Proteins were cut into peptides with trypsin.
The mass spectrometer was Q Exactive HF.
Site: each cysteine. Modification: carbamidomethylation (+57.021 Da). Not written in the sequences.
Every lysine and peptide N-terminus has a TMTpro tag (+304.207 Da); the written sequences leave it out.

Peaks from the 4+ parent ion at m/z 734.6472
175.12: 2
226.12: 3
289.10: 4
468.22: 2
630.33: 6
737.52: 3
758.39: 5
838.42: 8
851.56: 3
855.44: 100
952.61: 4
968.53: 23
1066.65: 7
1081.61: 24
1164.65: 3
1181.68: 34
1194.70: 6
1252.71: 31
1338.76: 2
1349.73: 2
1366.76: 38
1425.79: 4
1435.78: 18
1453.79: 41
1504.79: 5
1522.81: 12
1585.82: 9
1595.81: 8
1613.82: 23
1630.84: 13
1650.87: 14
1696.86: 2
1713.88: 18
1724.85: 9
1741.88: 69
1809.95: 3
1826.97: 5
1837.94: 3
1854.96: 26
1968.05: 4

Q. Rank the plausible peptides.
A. KNTNDANSCQIIIPQNQVNR
How sure: high

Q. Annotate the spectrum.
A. y7 (855.44), b10 (1741.88), b8 (1453.79), b7 (1366.76), b5 (1181.68), b6 (1252.71), b11 (1854.96), y9 (1081.61), b9 (1613.82), y8 (968.53), b8-H2O (1435.78), a10 (1713.88), a9 (1585.82), b10-NH3 (1724.85), y7-NH3 (838.42), b9-H2O (1595.81), b4 (1066.65), y5 (630.33), y10 (1194.70), y6 (758.39), a11 (1826.97), a8 (1425.79), b12 (1968.05), CQ internal (289.10), b3 (952.61), b11-NH3 (1837.94), b2 (851.56), b5-NH3 (1164.65), b1 (737.52), PQ internal (226.12), a7 (1338.76), y1 (175.12), b7-NH3 (1349.73), PQNQ internal (468.22)

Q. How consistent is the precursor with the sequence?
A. The error is +0.2 ppm, given a calculated m/z of 734.6470.

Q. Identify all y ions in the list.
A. y1, y5, y6, y7, y8, y9 and y10.